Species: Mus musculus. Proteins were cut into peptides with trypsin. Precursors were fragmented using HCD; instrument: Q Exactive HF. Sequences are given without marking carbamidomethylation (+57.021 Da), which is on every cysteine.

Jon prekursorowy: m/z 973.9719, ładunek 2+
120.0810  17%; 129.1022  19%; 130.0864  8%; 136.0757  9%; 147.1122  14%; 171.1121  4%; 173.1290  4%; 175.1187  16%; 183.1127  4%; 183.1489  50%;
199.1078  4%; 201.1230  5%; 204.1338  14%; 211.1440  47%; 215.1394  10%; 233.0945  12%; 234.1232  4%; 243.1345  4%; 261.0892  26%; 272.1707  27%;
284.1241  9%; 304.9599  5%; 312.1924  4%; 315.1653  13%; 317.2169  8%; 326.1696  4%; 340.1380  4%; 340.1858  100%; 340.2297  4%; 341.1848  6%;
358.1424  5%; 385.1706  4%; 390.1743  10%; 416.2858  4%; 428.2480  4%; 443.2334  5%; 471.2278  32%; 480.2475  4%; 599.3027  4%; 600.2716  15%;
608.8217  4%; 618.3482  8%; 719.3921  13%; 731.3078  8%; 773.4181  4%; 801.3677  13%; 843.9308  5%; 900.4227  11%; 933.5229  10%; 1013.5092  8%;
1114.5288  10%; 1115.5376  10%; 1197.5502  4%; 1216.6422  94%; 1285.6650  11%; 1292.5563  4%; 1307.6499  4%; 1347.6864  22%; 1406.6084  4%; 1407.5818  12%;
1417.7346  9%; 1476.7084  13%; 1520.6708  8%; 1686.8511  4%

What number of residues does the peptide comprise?
Residues: 18.

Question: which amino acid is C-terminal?
Residue: lysine (K).

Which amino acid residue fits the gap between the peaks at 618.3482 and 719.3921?
Observed difference: 101.0439. Matching residue: threonine (T). Residue mass: 101.0477.

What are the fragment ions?
* 147.11 = y1
* 204.13 = y2
* 317.22 = y3
* 416.29 = y4
* 618.35 = y6
* 719.39 = y7
* 933.52 = y9
* 1216.64 = y12
* 608.82 = y12^2
* 1347.69 = y13
* 1476.71 = y14
* 1686.85 = y16
* 843.93 = y16^2
* 261.09 = b2
* 358.14 = b3
* 471.23 = b4
* 600.27 = b5
* 731.31 = b6
* 129.10 = y1-H2O
* 130.09 = y1-NH3
* 233.09 = a2
* 443.23 = a4
* 284.12 = int(PAD)
* 340.19 = int(EPL)
* 385.17 = int(PADT)
* 599.30 = int(PADTIT)

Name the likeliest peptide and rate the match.
MEPLEMPADTITSDVIGK
Certainty: very high
Other contenders: n/a

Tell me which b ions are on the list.
b2, b3, b4, b5 and b6.